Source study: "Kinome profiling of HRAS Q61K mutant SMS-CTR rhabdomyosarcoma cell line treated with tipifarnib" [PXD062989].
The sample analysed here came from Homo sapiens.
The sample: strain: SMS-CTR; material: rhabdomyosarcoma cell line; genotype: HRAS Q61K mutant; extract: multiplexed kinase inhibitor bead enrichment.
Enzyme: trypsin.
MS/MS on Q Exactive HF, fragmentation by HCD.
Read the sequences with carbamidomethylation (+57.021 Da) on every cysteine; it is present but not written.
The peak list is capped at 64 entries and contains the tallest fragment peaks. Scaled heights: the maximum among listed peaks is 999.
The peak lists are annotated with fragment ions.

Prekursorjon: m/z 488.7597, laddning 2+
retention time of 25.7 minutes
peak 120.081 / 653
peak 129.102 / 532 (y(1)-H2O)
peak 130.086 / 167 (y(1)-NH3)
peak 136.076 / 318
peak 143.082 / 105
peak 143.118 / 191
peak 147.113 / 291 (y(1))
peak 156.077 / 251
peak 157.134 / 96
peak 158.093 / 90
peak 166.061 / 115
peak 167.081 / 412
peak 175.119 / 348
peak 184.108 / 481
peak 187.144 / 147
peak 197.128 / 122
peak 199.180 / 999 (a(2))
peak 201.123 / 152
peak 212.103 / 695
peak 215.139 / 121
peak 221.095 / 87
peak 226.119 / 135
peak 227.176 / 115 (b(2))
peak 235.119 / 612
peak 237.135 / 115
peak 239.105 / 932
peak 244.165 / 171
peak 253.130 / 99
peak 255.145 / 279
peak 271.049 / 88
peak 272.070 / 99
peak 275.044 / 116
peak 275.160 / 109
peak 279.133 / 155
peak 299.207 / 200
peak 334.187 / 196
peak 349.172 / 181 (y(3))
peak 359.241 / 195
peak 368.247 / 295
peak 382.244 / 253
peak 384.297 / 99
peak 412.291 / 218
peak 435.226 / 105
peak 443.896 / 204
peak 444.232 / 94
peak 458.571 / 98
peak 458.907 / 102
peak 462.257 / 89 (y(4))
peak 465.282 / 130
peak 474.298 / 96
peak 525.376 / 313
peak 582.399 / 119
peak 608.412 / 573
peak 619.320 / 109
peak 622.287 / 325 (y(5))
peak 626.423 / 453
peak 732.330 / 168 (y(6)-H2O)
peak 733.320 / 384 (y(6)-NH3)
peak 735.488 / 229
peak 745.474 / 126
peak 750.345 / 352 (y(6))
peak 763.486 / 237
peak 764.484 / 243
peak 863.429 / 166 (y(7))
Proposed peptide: LIQCLSDK (0.99)
PTMs: only the fixed ones
Theoretical neutral mass: 975.5059 Da
Error: -1.1 ppm
Backbone bonds with an ion: 6 of 7
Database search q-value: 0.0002
Observed mass: 975.505 Da
Peptide ends: one end was not made by the enzyme
Residues whose order the peaks leave open: S6-D7